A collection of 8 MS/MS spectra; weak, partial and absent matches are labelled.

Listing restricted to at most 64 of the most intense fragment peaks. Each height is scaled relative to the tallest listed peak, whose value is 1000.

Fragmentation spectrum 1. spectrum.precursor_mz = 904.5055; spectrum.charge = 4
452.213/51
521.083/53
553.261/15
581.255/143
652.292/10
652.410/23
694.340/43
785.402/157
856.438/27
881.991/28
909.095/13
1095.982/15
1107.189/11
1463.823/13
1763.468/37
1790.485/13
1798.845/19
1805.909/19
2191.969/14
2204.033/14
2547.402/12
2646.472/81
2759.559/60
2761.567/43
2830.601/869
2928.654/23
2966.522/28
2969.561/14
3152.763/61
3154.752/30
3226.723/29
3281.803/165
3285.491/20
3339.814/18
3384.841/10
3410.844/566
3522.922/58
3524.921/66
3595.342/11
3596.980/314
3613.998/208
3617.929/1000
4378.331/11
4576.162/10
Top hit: unknown

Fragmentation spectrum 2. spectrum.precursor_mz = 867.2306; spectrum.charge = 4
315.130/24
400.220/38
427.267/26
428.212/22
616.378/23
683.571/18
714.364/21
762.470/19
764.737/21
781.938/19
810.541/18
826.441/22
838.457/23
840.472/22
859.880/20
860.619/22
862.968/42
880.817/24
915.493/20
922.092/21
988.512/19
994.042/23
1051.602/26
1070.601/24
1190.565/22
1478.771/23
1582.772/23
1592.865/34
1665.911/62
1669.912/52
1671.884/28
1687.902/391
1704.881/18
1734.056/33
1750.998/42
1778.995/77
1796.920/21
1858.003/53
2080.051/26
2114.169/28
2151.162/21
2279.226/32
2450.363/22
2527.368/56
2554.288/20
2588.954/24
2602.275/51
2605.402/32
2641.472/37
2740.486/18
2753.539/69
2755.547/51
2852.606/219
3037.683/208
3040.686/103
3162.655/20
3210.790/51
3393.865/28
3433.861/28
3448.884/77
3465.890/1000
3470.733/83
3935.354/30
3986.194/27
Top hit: AGEGLWVILHLYKQGIPLC[Carbamidomethyl]SLINHHLSGLAR, 90%
Modifications: carbamidomethylation on C19
Formula: C159H253N45O40S
Explained intensity: 58%
Backbone bonds with an ion: 11 of 30
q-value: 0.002
Stretches of unproven order: A1-G4, H10-Y12, K13-Q14, P17-H25, L26-R31
What each peak is:
- 315.130: b4
- 400.220: a5
- 427.267: internal KQGI
- 428.212: b5
- 616.378: y6
- 826.441: b8
- 862.968: p-NH3^4
- 880.817: y23^3
- 1665.911: b15
- 1687.902: y15
- 1750.998: a16
- 1778.995: b16
- 1858.003: y17
- 2114.169: y19
- 2527.368: y22
- 2753.539: y24
- 2852.606: y25
- 3465.890: p

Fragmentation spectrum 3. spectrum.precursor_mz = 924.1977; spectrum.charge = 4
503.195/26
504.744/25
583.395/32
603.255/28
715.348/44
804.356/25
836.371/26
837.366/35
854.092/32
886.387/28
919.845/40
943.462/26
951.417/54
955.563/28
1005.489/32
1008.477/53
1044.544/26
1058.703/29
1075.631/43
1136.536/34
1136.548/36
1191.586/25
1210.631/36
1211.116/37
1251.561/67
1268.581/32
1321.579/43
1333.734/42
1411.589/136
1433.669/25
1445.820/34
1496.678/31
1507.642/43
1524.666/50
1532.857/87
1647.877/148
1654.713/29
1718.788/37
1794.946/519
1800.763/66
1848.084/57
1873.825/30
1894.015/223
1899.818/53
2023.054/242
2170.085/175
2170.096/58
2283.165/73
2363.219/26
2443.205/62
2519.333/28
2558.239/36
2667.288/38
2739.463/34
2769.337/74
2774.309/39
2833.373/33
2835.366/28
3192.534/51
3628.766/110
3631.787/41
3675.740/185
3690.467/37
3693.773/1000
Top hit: TGDTKPNFFQDC[Carbamidomethyl]LM[Oxidation]EVFDSLEQHIQNPVVLR, 90%
Modifications: carbamidomethylation on C12 and oxidation on M14
Formula: C162H249N43O52S2
Explained intensity: 64%
Backbone bonds with an ion: 14 of 30
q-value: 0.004
Stretches of unproven order: T1-F8, L20-Q22, H23-N26, P27-R31
What each peak is:
- 504.744: b9^2
- 583.395: y5
- 836.371: b14^2
- 1008.477: b9
- 1075.631: y9
- 1136.536: b10
- 1251.561: b11
- 1411.589: b12
- 1445.820: y12
- 1496.678: a13
- 1507.642: b13-NH3
- 1524.666: b13
- 1532.857: y13
- 1647.877: y14
- 1794.946: y15
- 1800.763: b15
- 1894.015: y16
- 1899.818: b16
- 2023.054: y17
- 2170.096: y18
- 2283.165: y19
- 2443.205: y20
- 2558.239: y21
- 2833.373: y23
- 3693.773: p

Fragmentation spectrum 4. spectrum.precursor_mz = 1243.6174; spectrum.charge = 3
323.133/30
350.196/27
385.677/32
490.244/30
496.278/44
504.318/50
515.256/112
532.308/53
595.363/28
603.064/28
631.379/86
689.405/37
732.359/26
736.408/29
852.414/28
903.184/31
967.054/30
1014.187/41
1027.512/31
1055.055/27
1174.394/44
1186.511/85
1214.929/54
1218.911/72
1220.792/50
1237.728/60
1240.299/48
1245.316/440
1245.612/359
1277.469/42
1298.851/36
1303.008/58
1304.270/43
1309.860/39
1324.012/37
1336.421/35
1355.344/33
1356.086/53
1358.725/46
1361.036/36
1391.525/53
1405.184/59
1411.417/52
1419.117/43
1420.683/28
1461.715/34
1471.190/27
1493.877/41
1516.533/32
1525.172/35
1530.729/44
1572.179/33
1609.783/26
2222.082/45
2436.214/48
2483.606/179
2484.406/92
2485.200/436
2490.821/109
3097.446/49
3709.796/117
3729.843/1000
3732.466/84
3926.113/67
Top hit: SLFALVGTNGQGIGTSSLSQWVHAC[Carbamidomethyl]DALELTPQDR, 45%
What each peak is:
- 504.318: a5
- 515.256: y4
- 532.308: b5
- 631.379: b6
- 1405.184: y26-NH3^2
- 1461.715: y27-H2O^2

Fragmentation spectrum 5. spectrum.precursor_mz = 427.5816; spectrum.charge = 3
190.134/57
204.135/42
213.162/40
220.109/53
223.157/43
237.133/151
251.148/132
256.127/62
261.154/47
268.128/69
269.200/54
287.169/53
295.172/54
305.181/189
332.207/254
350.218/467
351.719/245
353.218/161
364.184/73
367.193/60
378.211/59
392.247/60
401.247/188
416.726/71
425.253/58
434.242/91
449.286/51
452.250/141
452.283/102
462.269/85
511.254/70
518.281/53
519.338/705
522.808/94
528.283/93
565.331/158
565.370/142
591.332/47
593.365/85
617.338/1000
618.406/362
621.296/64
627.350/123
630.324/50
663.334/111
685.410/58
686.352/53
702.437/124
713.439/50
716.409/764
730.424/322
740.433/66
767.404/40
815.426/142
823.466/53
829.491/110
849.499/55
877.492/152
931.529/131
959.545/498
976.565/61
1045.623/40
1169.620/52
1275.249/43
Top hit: not identified

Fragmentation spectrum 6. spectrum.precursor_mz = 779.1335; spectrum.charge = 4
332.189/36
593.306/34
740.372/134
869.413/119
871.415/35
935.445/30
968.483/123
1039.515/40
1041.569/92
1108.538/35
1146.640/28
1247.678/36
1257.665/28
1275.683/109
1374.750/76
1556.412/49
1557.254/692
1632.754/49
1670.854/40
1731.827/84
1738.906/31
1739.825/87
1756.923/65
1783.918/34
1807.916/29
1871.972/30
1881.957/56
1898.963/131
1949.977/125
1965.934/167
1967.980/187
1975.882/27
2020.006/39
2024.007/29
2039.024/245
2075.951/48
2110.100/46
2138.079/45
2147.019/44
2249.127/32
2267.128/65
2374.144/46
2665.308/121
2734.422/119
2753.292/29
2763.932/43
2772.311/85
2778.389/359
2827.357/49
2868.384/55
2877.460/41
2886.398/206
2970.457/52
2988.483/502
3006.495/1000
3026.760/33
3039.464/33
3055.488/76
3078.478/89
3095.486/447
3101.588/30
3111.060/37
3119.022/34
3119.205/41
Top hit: unknown

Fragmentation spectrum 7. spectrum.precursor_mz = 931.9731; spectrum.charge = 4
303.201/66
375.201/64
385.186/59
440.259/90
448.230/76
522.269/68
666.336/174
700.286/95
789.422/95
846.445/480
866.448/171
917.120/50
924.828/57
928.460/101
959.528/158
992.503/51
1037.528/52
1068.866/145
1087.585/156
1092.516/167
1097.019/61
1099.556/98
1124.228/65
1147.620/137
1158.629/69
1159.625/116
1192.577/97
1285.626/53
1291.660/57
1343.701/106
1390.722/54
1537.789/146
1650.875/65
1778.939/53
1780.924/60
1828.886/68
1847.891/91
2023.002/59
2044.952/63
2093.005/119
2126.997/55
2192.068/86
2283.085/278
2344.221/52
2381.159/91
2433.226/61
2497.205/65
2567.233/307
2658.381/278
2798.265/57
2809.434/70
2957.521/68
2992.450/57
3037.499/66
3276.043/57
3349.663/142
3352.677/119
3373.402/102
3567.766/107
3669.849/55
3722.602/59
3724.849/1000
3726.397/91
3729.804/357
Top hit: GVAFFPLHIGDHVFIEEDC[Carbamidomethyl]VVNAAQIGSYVHVGK, 90%
Modifications: carbamidomethylation on C19
Formula: C171H254N44O48S
Explained intensity: 45%
Backbone bonds with an ion: 16 of 33
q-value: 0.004
Stretches of unproven order: G1-F4, P6-H12, E16-C19, N22-A23, S28-V30, V32-K34
What each peak is:
- 303.201: y3
- 375.201: b4
- 440.259: y4
- 522.269: b5
- 789.422: y7
- 846.445: y8
- 959.528: y9
- 1087.585: y10
- 1092.516: b19^2
- 1158.629: y11
- 1291.660: b12
- 1343.701: y13
- 1390.722: b13
- 1537.789: b14
- 1650.875: b15
- 2283.085: b20
- 2567.233: b23
- 3724.849: p

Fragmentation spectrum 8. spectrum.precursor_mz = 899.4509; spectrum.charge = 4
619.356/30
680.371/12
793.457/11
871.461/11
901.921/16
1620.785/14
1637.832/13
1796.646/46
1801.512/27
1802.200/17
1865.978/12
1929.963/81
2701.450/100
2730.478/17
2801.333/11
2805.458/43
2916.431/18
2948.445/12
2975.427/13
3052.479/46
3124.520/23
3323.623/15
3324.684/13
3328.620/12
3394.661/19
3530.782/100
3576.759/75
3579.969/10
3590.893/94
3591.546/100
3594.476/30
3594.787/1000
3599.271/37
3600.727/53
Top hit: SIASLAHLEELYNSHPIVATTC[Carbamidomethyl]M[Oxidation]GINHPIFSR, 90%
Modifications: carbamidomethylation on C22 and oxidation on M23
Formula: C158H248N44O48S2
Explained intensity: 58%
Backbone bonds with an ion: 7 of 31
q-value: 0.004
Stretches of unproven order: S1-I2, S4-A6, E9-H15, P16-H27, P28-R32
What each peak is:
- 619.356: y5
- 680.371: b7
- 793.457: b8
- 1865.978: y17-CH4SO
- 1929.963: y17
- 3052.479: y26
- 3323.623: y29
- 3394.661: y30
- 3594.787: p

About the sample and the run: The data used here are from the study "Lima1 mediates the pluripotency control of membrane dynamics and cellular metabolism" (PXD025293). Derived from Mus musculus. For digestion, trypsin was used. Measured on timsTOF Pro. Fragments with a clear isotope pattern were recalculated as singly charged ions.